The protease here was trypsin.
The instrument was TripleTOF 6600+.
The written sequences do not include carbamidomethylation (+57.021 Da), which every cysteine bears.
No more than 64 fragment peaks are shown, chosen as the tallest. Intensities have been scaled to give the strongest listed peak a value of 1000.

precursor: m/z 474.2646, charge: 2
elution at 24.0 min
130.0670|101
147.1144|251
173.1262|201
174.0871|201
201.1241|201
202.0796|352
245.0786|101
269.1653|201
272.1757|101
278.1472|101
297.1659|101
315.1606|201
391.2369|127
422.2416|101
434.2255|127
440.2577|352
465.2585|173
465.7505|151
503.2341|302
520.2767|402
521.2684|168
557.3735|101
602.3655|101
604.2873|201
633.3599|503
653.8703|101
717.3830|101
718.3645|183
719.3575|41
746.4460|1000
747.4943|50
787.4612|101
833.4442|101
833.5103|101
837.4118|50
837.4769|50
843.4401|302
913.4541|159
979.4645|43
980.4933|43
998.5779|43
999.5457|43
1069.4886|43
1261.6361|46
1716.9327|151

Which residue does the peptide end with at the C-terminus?
K = lysine.

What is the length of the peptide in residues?
Length: 8 residues.

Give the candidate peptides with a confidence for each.
NSLIELMK, 98%

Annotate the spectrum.
746.4460 = y6, 633.3599 = y5, 520.2767 = y4, 202.0796 = b2, 147.1144 = y1, 173.1262 = int. SL-CO, 174.0871 = a2, 201.1241 = int. SL, 315.1606 = b3, 465.2585 = prec-H2O(2+), 465.7505 = prec-NH3(2+), 391.2369 = y3, 278.1472 = y2

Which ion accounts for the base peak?
At m/z 746.4460 the ion is y6, which denotes the last 6 residues (LIELMK), charge 1+.